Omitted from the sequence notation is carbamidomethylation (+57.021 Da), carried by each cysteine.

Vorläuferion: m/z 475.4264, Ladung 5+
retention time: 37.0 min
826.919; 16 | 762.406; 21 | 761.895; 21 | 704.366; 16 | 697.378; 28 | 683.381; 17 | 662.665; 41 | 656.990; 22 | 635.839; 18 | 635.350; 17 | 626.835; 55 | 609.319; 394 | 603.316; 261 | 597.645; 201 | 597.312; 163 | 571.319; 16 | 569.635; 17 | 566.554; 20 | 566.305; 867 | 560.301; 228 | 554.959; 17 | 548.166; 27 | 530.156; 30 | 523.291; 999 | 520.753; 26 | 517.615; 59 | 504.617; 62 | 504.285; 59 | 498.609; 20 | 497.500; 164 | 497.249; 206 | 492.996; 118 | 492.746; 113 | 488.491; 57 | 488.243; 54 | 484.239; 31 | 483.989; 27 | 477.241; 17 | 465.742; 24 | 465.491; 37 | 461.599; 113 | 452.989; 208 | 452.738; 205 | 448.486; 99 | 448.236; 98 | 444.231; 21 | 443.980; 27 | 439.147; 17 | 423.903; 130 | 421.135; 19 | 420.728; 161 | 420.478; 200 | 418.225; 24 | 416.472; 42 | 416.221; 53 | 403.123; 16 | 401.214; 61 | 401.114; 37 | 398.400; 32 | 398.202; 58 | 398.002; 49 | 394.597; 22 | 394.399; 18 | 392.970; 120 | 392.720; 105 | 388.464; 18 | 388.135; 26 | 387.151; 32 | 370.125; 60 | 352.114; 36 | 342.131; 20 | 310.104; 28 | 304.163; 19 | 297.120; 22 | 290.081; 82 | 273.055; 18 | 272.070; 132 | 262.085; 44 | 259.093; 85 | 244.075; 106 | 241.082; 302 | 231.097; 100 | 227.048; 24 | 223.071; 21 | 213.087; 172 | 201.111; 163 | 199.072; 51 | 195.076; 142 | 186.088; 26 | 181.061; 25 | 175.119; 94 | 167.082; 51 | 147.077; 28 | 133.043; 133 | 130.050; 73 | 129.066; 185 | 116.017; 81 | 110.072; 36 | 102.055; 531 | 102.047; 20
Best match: EEECEEGQIPRPRPQHPER (almost certain, 99%)
Modified residues: only the fixed ones
Chemical formula: C97H153N33O35S
Theoretical neutral mass: 2372.0928 Da
Mass error: +1.2 ppm
Matched intensity: 51%
Bond coverage: 11 of 18
Neutral mass: 2372.096 Da
Peptide ends: one end was not made by the enzyme
Stretches of unproven order: P10-H16
Peak assignments:
y1+ 175.119
y2+ 304.163
y3+ 401.214
y3++ 201.111
y10++ 635.350
y10+++ 423.903
y11+++ 461.599
y12+++ 504.285
y13+++ 523.291
y14+++ 566.305
y15+++ 609.319
y16+++ 662.665
y16^5 398.002
b2+ 259.093
b3+ 388.135
b4+ 548.166
y10-NH3++ 626.835
y11-NH3++ 683.381
b2-H2O+ 241.082
b3-H2O+ 370.125
b4-H2O+ 530.156
a1+ 102.055
a2+ 231.097
int. GQ 186.088
int. EC-CO 262.085
int. EC-H2O 272.070
int. EC 290.081
imm H 110.072
imm C(cam) 133.043
y16^5 iso1 398.202
y16^5 iso2 398.400
y12+++ iso1 504.617

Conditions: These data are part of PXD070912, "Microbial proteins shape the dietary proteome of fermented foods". Sample conditions: material: tempeh; extract: SDS lysate, S-Trap tryptic peptides. Cleaved with trypsin. For these measurements the instrument was Orbitrap Exploris 480 and fragmentation was done by HCD.